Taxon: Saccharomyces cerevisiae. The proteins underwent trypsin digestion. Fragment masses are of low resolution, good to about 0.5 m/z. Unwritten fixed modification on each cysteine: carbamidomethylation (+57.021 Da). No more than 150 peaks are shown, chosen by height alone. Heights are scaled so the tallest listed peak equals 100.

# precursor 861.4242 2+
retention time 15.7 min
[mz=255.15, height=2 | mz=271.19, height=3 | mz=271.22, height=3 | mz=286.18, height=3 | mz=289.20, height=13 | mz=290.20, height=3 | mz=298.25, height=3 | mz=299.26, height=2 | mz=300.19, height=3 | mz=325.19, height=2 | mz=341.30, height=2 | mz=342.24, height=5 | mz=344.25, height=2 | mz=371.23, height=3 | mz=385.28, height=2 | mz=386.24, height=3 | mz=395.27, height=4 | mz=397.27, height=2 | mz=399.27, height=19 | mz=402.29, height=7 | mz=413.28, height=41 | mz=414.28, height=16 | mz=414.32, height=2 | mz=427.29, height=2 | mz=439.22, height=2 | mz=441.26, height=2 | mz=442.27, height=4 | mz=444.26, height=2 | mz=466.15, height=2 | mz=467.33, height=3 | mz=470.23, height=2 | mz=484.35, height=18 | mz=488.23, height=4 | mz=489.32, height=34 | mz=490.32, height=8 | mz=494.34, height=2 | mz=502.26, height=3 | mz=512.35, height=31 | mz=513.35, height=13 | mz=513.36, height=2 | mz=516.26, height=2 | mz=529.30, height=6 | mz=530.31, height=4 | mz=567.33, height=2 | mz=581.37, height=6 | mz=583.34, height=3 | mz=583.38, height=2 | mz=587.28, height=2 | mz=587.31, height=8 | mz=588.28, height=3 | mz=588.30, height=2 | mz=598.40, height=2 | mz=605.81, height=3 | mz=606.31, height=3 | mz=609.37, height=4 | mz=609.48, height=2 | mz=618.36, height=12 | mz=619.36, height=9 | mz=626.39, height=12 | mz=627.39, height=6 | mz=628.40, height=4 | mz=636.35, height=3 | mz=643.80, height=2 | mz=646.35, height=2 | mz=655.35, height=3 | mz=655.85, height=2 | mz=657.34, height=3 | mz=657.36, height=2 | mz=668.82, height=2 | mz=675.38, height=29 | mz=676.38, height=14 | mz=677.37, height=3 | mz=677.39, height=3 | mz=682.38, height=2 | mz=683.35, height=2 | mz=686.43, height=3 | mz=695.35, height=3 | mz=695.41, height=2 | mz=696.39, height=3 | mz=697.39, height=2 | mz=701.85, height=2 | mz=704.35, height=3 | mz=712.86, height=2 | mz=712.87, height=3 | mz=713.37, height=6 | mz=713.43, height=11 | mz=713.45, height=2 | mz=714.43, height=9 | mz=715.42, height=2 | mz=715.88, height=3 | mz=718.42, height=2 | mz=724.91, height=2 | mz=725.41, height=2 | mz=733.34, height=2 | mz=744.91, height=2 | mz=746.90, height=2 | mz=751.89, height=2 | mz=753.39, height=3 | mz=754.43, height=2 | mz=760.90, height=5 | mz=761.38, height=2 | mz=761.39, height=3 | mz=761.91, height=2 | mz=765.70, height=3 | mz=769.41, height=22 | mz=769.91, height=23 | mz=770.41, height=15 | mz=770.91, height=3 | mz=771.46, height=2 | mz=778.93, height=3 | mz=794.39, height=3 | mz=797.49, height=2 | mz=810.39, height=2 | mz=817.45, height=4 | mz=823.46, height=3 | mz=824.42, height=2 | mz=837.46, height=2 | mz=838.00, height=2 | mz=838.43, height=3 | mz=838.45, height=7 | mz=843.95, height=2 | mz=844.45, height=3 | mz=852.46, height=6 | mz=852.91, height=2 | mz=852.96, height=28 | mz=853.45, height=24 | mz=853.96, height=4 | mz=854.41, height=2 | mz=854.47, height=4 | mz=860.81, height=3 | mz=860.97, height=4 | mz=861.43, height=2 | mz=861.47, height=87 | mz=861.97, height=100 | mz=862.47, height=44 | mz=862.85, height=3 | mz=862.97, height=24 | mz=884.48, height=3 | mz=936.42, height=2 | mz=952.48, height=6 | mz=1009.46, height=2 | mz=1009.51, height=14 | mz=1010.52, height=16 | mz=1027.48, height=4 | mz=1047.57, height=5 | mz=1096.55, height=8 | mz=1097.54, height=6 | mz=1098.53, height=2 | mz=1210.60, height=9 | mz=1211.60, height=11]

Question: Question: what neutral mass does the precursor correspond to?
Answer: 1720.834 Da. Working: subtract the proton mass 1.00728 from the m/z, then multiply by 2.

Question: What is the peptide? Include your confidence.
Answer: {"AILDVNSGNYGESLNR": "99%"}

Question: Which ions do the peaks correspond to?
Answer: 271.19 [y2-H2O], 289.20 [y2], 298.25 [b3], 395.27 [b4-H2O], 402.29 [y3], 413.28 [b4], 414.28 [b4 M+1], 484.35 [a5], 489.32 [y4], 490.32 [y4 M+1], 494.34 [b5-H2O], 512.35 [b5], 513.35 [b5 M+1], 598.40 [a6], 609.37 [b6-NH3], 618.36 [y5], 626.39 [b6], 627.39 [b6 M+1], 657.34 [y6-H2O], 675.38 [y6], 676.38 [y6 M+1], 695.35 [b7-H2O], 696.39 [b7-NH3], 713.43 [b7], 753.39 [b8-NH3], 754.43 [b8-NH3 M+1], 769.41 [y14++], 838.45 [y7], 852.46 [p-H2O++], 884.48 [b9], 952.48 [y8], 1009.51 [y9], 1047.57 [b10], 1096.55 [y10], 1097.54 [y10 M+1], 1210.60 [y11]